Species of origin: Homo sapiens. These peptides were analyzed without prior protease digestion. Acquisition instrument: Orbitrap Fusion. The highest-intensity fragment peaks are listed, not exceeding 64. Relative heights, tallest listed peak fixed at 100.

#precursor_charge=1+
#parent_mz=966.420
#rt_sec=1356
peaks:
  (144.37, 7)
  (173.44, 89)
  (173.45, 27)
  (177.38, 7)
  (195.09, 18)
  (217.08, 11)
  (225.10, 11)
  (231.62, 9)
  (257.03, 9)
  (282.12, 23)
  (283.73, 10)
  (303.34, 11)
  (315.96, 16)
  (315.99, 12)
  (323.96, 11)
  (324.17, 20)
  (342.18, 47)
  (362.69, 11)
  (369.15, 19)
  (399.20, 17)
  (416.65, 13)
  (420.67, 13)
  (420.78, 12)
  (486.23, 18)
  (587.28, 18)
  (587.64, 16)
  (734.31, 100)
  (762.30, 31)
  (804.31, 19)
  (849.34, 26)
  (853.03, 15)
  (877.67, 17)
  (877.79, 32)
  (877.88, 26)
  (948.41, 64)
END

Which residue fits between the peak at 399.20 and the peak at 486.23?
Measured gap 87.03 versus residue mass 87.03: a match to serine (S).

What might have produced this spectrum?
SEYTSGHSV, confident, 99%

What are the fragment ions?
* 734.31 = a7
* 948.41 = prec-H2O
* 342.18 = y3
* 762.30 = b7
* 849.34 = b8
* 282.12 = int. SGH
* 324.17 = y3-H2O
* 369.15 = int. SGHS
* 587.28 = y6
* 486.23 = y5
* 399.20 = y4
* 217.08 = b2

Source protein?
Zinc finger protein 711 (ZNF711, Q9Y462), residues 268 to 276.

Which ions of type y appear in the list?
y3, y4, y5 and y6.

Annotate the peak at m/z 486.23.
m/z 486.23 is labelled y5, which refers to the last 5 residues (SGHSV), charge 1+.